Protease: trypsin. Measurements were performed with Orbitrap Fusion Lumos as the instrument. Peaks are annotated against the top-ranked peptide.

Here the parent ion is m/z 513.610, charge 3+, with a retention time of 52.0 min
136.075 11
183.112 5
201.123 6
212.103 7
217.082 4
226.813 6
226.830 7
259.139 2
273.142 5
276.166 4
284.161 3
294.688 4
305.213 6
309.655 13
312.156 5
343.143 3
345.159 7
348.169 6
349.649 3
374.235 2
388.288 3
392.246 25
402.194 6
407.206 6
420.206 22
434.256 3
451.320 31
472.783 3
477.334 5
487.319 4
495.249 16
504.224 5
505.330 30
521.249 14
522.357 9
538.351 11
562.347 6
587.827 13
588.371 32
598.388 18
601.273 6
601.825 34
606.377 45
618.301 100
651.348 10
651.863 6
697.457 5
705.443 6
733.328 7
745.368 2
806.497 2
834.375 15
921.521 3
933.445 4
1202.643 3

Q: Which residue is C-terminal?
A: The residue is arginine (R).

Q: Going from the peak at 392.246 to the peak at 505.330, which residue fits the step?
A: It works out to 113.084, which fits leucine or isoleucine (L/I) (residue mass 113.084).

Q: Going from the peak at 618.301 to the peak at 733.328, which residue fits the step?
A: The gap amounts to 115.027; the matching residue is aspartate (D) at residue mass 115.027.

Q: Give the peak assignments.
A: 276.17 is y2+, 407.21 is y3+, 521.25 is y4+, 618.30 is y5+, 309.66 is y5++, 733.33 is y6+, 834.38 is y7+, 933.45 is y8+, 392.25 is b1+, 505.33 is b2+, 606.38 is b3+, 705.44 is b4+, 806.50 is b5+, 921.52 is b6+, 259.14 is y2-NH3+, 504.22 is y4-NH3+, 601.27 is y5-NH3+, 487.32 is b2-H2O+, 588.37 is b3-H2O+, 477.33 is a2+, 183.11 is internal-TV-H2O, 201.12 is internal-TV, 212.10 is internal-PN, 217.08 is internal-TD, 343.14 is internal-PNM, 305.21 is cleaved tag

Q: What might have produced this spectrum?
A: (tmtpro)-SITVTDPNMTR (99%)

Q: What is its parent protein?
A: UDP-glucose 4-epimerase (capE, Q6MME2), residues 190 to 200.

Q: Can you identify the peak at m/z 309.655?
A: m/z 309.655 is y5++: the last 5 residues (PNMTR), charge 2+.

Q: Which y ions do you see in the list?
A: y2, y3, y4, y5, y6, y7 and y8.

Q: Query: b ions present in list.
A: b1, b2, b3, b4, b5 and b6.